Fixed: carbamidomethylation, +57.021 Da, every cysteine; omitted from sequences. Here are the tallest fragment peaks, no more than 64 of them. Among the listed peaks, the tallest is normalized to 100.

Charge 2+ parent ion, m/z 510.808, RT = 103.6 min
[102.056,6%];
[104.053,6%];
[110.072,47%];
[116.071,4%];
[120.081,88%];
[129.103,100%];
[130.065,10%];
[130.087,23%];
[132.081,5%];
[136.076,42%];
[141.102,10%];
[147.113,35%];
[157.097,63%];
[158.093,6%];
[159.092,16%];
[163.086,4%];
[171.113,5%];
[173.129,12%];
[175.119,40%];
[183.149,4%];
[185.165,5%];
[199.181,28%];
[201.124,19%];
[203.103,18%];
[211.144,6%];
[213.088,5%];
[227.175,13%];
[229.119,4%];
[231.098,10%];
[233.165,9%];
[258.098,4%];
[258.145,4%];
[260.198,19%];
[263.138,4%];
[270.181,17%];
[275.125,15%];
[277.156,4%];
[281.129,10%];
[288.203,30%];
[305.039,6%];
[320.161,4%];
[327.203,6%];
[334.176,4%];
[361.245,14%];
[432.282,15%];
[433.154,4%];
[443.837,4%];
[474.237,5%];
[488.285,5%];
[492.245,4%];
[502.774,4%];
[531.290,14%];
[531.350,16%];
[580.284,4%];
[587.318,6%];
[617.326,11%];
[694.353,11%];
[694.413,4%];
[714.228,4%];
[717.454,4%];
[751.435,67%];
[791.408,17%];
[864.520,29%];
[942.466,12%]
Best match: (carb)-LLGYVATLK
Confidence in the match: secure
Competing matches: none found
Modifications: carbamylation on the N-terminus
Matched intensity: 46%
Backbone bonds with an ion: 8 of 8
Protein match: Cold shock domain-containing protein E1 (CSDE1, O75534)
Position in protein: 519-527
Taxon: Homo sapiens
Ion assignments:
- a1, 129.10
- y1-NH3, 130.09
- imm(Y), 136.08
- y1, 147.11
- b1, 157.10
- int. LG, 171.11
- y2, 260.20
- int. YV, 263.14
- b2, 270.18
- int. GYV, 320.16
- b3, 327.20
- int. LGY, 334.18
- y3, 361.25
- y4, 432.28
- y5, 531.35
- y6, 694.41
- y7, 751.44
- y8, 864.52

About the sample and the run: The sample was prepared from Homo sapiens. Sample conditions: material: bladder tissue; method: LC-MS/MS, Q Exactive HF. The sample was digested using trypsin. The data were collected using HCD fragmentation.